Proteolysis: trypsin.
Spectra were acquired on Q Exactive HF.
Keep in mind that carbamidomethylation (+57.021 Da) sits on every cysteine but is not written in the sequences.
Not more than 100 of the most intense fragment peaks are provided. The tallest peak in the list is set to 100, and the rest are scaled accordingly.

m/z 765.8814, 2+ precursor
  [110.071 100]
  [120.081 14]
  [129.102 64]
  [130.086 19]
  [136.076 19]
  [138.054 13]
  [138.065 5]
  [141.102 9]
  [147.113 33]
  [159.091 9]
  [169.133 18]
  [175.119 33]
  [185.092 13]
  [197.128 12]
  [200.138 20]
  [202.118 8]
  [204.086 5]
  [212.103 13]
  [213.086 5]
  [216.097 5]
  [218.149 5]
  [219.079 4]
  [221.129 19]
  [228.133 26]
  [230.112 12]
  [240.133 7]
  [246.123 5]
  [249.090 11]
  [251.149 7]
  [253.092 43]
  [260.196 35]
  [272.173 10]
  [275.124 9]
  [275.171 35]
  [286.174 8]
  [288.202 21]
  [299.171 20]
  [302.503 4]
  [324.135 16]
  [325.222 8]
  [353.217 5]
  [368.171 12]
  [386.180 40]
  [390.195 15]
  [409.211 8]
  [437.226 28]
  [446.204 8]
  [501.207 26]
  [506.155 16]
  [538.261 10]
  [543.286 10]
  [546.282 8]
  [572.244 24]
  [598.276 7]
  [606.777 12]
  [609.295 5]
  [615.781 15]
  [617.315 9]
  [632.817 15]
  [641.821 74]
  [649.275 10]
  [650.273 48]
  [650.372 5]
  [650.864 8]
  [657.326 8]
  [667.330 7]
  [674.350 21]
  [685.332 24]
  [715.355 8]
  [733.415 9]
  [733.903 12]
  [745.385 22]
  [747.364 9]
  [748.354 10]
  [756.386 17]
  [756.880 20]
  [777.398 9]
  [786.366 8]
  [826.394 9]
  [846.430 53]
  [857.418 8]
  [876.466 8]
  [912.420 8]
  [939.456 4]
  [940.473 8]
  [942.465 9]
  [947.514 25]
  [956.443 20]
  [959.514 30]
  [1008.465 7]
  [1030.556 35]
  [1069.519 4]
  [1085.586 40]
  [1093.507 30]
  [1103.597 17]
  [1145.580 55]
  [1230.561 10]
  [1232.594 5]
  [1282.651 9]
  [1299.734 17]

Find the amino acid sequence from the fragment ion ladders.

Precursor (2+) at m/z 765.8814: neutral mass 1529.748 Da.

y series, read from the C-terminus, starting from water plus a proton (19.018):
y1 147.113: +128.095 = K
y2 218.149: +71.036 = A
y3 275.171: +57.022 = G
y4 390.195: +115.024 = D
y6 617.315: +227.120 = a gap that fits A + R, or L/I + N, or Q + V (order open)
y7 674.350: +57.035 = G
y8 745.385: +71.035 = A
y9 846.430: +101.045 = T
y10 959.514: +113.084 = L/I
y11 1030.556: +71.042 = A
y12 1145.580: +115.024 = D
y13 1282.651: +137.071 = H
From the end of the y ladder to the whole peptide (MH+): 248.10 = a gap that fits F + T (order open)

b ladder, read from the N-terminal end, beginning with a proton (1.007):
b 386.180: +385.173 = a stretch of undetermined residues
b 501.207: +115.027 = D
b 572.244: +71.037 = A
b 685.332: +113.088 = L/I
b 786.366: +101.034 = T
b 857.418: +71.052 = A

Result: [gap 248.10]HDALTAG[gap 227.120]DGAK, incomplete where a mass is shown. Read L as L or I.

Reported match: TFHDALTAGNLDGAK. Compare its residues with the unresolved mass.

TF accounts for the 248.10 gap (calc. 248.116).
NL accounts for the 227.120 gap (calc. 227.127).
Calculated mass 1529.747 Da; observed 1529.748 Da.

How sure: firm
Annotated peaks: immonium H (110.071), immonium F (120.081), y1-H2O (129.102), y1-NH3 (130.086), y1 (147.113), y2-H2O (200.138), internal TAG-H2O (212.103), y2 (218.149), a2 (221.129), internal NL (228.133), internal TAG (230.112), internal HD (253.092), y3 (275.171), internal ALT (286.174), b3-H2O (368.171), b3 (386.180), y4 (390.195), b4 (501.207), b5 (572.244), y6 (617.315), y13-H2O^2+ (632.817), y13^2+ (641.821), y7-NH3 (657.326), b6-H2O (667.330), y7 (674.350), b6 (685.332), y14^2+ (715.355), y8 (745.385), p-H2O^2+ (756.880), b7 (786.366), y9 (846.430), b8 (857.418), y10 (959.514), y11 (1030.556), y12 (1145.580), y13 (1282.651)